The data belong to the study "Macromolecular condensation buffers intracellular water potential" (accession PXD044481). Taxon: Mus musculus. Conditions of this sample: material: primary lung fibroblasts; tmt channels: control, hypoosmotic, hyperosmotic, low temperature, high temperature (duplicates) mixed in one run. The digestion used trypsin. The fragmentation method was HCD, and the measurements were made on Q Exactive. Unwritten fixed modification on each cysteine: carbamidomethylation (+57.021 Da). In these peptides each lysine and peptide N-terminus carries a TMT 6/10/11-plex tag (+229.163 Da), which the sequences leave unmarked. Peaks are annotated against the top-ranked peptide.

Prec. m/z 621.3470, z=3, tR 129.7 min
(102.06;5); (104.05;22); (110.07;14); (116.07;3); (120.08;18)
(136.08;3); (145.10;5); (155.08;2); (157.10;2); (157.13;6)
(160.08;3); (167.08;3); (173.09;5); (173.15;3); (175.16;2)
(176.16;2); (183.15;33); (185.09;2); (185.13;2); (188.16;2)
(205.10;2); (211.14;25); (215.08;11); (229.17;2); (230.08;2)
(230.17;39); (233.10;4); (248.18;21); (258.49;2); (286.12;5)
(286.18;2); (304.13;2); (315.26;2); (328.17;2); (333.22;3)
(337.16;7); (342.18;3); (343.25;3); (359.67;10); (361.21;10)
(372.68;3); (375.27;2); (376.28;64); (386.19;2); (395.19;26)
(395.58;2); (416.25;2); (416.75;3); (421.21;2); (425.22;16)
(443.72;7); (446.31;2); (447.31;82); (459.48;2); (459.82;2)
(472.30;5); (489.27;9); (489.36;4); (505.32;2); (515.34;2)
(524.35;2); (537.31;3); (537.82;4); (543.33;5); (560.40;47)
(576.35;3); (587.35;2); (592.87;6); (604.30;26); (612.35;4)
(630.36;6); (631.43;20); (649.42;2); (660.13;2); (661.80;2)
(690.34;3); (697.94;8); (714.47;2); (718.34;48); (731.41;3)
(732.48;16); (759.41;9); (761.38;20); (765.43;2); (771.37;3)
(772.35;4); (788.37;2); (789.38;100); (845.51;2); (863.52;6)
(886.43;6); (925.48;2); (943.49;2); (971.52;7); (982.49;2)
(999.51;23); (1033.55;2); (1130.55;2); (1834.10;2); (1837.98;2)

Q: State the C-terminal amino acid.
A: Residue: lysine (K).

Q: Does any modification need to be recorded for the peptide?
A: None to report.

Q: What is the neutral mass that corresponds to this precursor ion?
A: With 1.00728 as the proton mass, (m/z − 1.00728) × 3 = 1861.019 Da.

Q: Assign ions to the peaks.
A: {"immonium M": 104.05, "int TA-CO": 145.10, "int TA-H2O": 155.08, "int AL-CO": 157.13, "int TA": 173.09, "int PL-CO": 183.15, "int AL": 185.13, "int MT-CO": 205.10, "int PL": 211.14, "int MT-H2O": 215.08, "int DN": 230.08, "whole tag": 230.17, "int MT": 233.10, "int MTA-H2O": 286.12, "int TAL": 286.18, "int MTA": 304.13, "a1": 333.22, "int PLM": 342.18, "b1": 361.21, "y1": 376.28, "y2": 447.31, "b2": 489.27, "y3": 560.40, "b3": 604.30, "y4": 631.43, "a4": 690.34, "y5-H2O": 714.47, "b4": 718.34, "y5": 732.48, "a5": 761.38, "b5-H2O": 771.37, "b5-NH3": 772.35, "b5": 789.38, "y6-H2O": 845.51, "y6": 863.52, "b6": 886.43, "a7": 971.52, "b7-NH3": 982.49, "b7": 999.51, "b8": 1130.55}

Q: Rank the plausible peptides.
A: MQDNAPLMTALAK [0.99]